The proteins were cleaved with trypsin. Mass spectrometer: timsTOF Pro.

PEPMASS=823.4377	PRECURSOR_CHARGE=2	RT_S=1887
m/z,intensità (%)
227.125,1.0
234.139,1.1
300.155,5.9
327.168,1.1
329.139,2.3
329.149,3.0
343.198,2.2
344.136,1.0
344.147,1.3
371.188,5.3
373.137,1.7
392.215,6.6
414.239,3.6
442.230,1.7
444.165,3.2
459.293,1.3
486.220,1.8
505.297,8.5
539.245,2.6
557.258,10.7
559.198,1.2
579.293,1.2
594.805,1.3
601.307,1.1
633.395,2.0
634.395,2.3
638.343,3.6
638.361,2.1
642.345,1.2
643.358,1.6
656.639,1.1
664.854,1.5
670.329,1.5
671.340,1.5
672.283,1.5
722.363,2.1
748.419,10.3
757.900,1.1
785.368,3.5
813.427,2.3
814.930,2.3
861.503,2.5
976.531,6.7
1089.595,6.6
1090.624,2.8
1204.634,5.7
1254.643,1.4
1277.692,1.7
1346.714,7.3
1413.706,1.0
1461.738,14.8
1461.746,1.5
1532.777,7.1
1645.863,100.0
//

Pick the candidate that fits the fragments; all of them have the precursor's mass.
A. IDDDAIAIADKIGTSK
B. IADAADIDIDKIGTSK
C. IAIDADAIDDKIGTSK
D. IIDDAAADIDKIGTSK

IADAADIDIDKIGTSK (B). b and y ions that find a matching peak: 7 for A, 17 for B, 9 for C and 10 for D.

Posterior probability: 99%
Peak identities: 392.215: y4; 505.297: y5; 633.395: y6; 748.419: y7; 861.503: y8; 976.531: y9; 1204.634: y11; 638.343: y12++; 1346.714: y13; 1461.746: y14; 1532.777: y15; 300.155: b3; 371.188: b4; 442.230: b5; 557.258: b6; 785.368: b8; 1254.643: b12; 664.854: y13-H2O++; 722.363: y14-H2O++; 539.245: b6-H2O; 343.198: a4; 814.930: parent-NH3++; 1645.863: parent; 344.147: int(DID); 373.137: int(DAAD)